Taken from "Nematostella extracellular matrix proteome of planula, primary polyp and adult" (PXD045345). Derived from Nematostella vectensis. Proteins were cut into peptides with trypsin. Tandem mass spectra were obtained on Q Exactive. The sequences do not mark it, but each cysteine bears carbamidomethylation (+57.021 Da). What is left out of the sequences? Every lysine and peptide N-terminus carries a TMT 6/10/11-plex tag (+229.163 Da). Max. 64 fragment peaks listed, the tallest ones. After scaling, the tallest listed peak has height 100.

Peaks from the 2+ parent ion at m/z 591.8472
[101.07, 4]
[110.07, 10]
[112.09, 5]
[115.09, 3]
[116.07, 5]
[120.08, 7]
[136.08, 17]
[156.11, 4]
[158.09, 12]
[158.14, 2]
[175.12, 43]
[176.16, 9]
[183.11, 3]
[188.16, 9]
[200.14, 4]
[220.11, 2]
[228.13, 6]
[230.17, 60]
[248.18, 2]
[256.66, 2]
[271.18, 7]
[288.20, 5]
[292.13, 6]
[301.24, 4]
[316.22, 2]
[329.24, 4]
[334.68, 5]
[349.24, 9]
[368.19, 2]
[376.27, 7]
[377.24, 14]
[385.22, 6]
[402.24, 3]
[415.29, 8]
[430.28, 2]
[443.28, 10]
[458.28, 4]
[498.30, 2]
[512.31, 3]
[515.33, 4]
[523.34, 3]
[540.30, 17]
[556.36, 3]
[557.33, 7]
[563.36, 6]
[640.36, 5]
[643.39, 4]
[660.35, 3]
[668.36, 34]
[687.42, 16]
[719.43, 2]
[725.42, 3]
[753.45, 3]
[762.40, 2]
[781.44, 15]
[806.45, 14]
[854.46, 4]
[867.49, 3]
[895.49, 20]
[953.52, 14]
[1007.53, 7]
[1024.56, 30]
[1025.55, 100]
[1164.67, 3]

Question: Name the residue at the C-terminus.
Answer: The residue is arginine (R).

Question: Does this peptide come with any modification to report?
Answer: No modification to report.

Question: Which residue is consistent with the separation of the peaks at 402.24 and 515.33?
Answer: Gap 113.09: leucine or isoleucine (L/I), residue mass 113.08.

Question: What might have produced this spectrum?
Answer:
- FYQLNLR: very strong

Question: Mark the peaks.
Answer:
Imm-Q	101.07
Imm-R-NH3	112.09
Imm-F	120.08
Imm-Y	136.08
y1-NH3	158.09
y1	175.12
whole tag	230.17
y2-NH3	271.18
y2	288.20
a1	349.24
b1	377.24
y3-NH3	385.22
y3	402.24
y4-NH3	498.30
a2	512.31
y4	515.33
b2	540.30
a3	640.36
y5	643.39
b3	668.36
a4	753.45
b4	781.44
y6	806.45
a5	867.49
b5	895.49